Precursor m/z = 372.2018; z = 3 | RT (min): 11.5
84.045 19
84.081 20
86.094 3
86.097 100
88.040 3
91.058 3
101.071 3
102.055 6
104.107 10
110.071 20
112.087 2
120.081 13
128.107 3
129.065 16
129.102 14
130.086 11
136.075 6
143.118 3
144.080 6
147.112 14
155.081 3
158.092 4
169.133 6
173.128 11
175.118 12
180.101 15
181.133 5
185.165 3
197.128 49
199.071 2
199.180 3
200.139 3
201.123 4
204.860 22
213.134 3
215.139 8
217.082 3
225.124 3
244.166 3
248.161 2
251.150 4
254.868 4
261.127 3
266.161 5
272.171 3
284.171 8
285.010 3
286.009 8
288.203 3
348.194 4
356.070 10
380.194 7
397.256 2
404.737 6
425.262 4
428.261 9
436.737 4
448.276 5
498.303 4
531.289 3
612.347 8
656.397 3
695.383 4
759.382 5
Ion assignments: 147.112: y1 +K, 284.171: y2 +H, 397.256: y3 +L, 498.303: y4 +T, 612.347: y5 +N, 759.382: y6 +M(+15.99), 380.194: y6(2+), 436.737: y7(2+) +L, 129.102: y1-18, 130.086: y1-17, 266.161: y2-18, 695.383: y6-64, 348.194: y6-64(2+), 404.737: y7-64(2+), 225.124: b2-18, 102.055: a1, 215.139: a2, 84.045: imm. E-18, 84.081: imm. K-17, 86.097: imm. L/I, 110.071: imm. H
Matches:
1) EILM(+15.99)NTLHK (99%)
Modifications: oxidation on M4 | Monoisotopic mass: 1113.5852 Da | Precursor mass error: -1.5 ppm | Bonds covered: 7 of 8 | Protein match: von Willebrand factor A domain-containing protein 8 (Vwa8, Q8CC88) | Residues: 1013-1021 | Observed mass: 1113.584 Da | Order not shown by the fragments: E1-I2

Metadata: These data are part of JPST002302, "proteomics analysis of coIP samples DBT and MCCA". The sample was obtained from Mus musculus. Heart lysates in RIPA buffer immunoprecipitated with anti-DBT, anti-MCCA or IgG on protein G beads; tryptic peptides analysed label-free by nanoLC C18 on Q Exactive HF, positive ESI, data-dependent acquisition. The proteins underwent trypsin digestion. Acquired with HCD fragmentation.